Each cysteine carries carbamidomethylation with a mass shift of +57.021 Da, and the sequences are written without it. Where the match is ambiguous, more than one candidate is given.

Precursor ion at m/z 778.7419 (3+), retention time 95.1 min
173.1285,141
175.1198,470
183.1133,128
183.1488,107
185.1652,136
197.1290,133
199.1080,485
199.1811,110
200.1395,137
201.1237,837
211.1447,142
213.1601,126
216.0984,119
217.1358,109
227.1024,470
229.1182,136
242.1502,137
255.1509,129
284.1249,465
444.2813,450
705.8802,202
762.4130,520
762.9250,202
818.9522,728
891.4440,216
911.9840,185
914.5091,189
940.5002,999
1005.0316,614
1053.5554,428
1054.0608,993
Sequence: EVPEGWLIFVAEREELYVR
Est. probability: 90%
Mods: none | Monoisotopic mass: 2333.2056 Da | Bonds covered: 8 of 18 | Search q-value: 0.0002 | Species: Mus musculus | Neutral mass: 2333.204 Da | Order taken from the database: E1-V2, F9-V18
Fragment assignments: {"175.1198": "y1", "197.1290": "internal VP", "199.1080": "internal PE-CO", "201.1237": "a2", "227.1024": "internal PE", "229.1182": "b2", "284.1249": "internal PEG", "705.8802": "y11^2", "762.4130": "y12^2", "818.9522": "y13^2", "911.9840": "y14^2", "940.5002": "y15^2", "1005.0316": "y16^2", "1053.5554": "y17^2", "1054.0608": "y17^2+i"}

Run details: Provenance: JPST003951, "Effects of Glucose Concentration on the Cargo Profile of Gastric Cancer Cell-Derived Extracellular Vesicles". The sample is from Mus musculus. Experimental condition: strain: GAN-KP gastric cancer cells; material: extracellular vesicles from conditioned medium. Peptides were generated by digestion with trypsin. The instrument in this experiment was Q Exactive.